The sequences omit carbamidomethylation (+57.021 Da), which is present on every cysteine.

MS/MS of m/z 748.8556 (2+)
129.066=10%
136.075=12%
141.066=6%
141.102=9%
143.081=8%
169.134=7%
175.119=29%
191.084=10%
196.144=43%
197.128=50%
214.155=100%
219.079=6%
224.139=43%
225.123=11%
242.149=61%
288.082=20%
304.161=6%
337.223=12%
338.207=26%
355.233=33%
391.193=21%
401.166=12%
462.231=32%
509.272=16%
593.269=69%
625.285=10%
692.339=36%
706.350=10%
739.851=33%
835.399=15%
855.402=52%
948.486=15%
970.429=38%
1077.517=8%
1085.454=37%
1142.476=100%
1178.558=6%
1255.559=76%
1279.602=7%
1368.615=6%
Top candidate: QLLGN[+0.9840]DYVMASER, 0.99
Chemical formula: C63H101N17O23S
Theoretical neutral mass: 1495.6977 Da
Mass error: -0.7 ppm
Explained intensity: 80%
Bonds covered: 11 of 12
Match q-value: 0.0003
Measured neutral mass: 1495.697 Da
Interpreted peaks:
- immonium Y, 136.075
- y1, 175.119
- a2, 214.155
- b2-H2O, 224.139
- b2-NH3, 225.123
- b2, 242.149
- internal-GN[+0.9840]D, 288.082
- y2, 304.161
- b3-H2O, 337.223
- b3-NH3, 338.207
- b3, 355.233
- y3, 391.193
- internal-LGN[+0.9840]D, 401.166
- y4, 462.231
- b5-H2O, 509.272
- y5, 593.269
- b6-NH3, 625.285
- y6, 692.339
- precursor-H2O++, 739.851
- y7, 855.402
- y8, 970.429
- y9, 1085.454
- y10, 1142.476
- y11, 1255.559

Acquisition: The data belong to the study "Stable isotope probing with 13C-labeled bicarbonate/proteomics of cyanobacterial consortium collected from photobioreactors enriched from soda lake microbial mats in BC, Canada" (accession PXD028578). Sample details: organism: cyanobacterial consortium (Candidatus Phormidium alkaliphilum with heterotrophic bacteria); material: cell pellet; treatment: 13C-bicarbonate (2% 13C); setting: stirred photobioreactor, 16:8 h light:dark. Cleaved with trypsin. Instrument used: Q Exactive. Fragmentation used: HCD.